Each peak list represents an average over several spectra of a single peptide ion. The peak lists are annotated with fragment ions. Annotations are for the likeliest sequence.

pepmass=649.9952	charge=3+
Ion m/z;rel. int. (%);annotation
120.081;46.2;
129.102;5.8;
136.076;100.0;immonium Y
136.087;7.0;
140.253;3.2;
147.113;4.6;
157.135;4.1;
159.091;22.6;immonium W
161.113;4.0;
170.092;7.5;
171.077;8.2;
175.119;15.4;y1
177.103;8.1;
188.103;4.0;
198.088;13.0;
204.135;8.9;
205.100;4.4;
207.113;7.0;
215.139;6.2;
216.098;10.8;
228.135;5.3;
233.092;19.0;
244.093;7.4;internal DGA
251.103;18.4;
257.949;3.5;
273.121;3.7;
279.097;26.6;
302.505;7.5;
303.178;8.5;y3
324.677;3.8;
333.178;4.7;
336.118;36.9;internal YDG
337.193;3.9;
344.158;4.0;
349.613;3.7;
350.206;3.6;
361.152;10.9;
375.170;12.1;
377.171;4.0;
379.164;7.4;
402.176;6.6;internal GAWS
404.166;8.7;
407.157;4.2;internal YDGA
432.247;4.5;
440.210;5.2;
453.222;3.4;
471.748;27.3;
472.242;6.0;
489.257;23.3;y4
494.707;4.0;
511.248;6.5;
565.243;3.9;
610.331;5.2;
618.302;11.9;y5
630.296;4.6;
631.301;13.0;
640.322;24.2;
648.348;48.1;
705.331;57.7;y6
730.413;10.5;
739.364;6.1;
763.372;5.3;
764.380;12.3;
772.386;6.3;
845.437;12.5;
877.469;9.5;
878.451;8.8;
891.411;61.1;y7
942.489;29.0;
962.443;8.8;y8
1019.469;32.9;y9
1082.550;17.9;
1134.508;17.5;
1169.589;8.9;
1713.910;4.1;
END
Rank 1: VPNVKLYDGAWSEWGAR
Estimated confidence: 0.99
Modified residues: none
Monoisotopic mass: 1946.9639 Da
Matched intensity: 40%
Bonds covered: 8 of 16
Source protein: 3-mercaptopyruvate sulfurtransferase (sseA, P31142)
Residues: 256-272
Organism: Escherichia coli
Order not fixed by the main ion series: V1-D8, G15-A16

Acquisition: Source organism: Escherichia coli. The spectra were recorded with HCD fragmentation.